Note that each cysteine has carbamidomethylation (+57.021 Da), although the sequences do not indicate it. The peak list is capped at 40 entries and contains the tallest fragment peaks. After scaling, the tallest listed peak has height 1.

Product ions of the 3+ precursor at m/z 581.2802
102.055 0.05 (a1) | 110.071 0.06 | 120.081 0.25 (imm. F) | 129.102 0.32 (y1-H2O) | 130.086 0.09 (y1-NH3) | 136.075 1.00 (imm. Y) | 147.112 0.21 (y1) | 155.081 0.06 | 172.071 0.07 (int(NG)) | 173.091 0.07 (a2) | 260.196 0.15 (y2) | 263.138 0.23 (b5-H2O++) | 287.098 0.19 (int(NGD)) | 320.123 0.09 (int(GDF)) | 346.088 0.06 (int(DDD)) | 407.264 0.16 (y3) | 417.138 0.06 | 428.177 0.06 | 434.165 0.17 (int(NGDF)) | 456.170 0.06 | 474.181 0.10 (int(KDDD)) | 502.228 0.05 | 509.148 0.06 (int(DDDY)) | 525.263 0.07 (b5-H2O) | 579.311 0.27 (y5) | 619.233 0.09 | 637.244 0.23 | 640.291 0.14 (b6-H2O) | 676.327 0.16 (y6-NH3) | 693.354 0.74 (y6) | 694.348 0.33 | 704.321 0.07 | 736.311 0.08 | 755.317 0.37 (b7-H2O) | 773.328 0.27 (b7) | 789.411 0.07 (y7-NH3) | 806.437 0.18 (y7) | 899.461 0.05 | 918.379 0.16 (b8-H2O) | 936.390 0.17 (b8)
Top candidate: EAVKDDDYLNGDFIK
How sure: 0.99
Lower-ranked matches: none close
PTMs: none | Molecular formula: C77H116N18O28 | Calculated monoisotopic mass: 1740.8206 Da | Precursor mass error: -1.1 ppm | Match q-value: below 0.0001 | Neutral mass: 1740.819 Da

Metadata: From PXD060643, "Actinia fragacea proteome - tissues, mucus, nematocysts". The specimen is from Actinia fragacea. Conditions of this sample: material: nematocysts; extract: SDT buffer protein extract, trypsin digest. The peptides come from proteins digested with trypsin. For these measurements the instrument was Q Exactive HF.